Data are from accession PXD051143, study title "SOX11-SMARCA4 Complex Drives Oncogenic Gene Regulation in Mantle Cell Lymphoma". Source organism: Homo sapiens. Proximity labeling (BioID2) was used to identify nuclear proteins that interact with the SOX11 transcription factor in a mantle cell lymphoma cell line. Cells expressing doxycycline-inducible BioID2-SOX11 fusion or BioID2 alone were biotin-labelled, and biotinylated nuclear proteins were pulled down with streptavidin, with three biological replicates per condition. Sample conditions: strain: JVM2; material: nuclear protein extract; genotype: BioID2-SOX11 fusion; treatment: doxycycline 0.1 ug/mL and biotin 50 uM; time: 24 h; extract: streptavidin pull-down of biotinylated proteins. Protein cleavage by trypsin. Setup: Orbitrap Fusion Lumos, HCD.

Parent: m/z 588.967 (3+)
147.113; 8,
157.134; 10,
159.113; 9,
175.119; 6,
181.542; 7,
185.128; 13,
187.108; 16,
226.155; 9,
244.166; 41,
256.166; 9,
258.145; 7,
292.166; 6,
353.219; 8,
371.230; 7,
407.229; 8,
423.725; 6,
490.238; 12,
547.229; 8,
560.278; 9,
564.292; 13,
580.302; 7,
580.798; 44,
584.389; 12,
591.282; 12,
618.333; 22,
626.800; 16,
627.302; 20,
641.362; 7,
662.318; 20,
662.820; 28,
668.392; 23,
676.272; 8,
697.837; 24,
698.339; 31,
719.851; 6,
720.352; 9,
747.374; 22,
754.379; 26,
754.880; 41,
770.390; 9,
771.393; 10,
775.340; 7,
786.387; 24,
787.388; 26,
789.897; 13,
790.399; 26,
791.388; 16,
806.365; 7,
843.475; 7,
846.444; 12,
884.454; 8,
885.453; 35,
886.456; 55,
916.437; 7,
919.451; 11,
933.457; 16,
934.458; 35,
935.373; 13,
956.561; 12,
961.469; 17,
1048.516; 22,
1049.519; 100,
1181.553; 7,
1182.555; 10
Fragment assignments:
ion	m/z
y14++ 13C	754.880
y13++ 13C	698.339
y12++ 13C	662.820
y14++	754.379
y13++	697.837
y5	618.333
y6	747.374
y12++	662.318
y11++ 13C	627.302
y8	961.469
y11++	626.800
y15++	789.897
y4	490.238
y7	846.444
y10++	591.282
b9	919.451
y10 13C	1182.555
a1	159.113
internal ALA	256.166
b3-H2O	353.219
b2	258.145
b3	371.230
y10	1181.553
b7	641.362
y7++	423.725
y1	175.119
Possible identities:
  K(cm)ALAAAGYDVEKNNSR, 75%
  anything else, 25%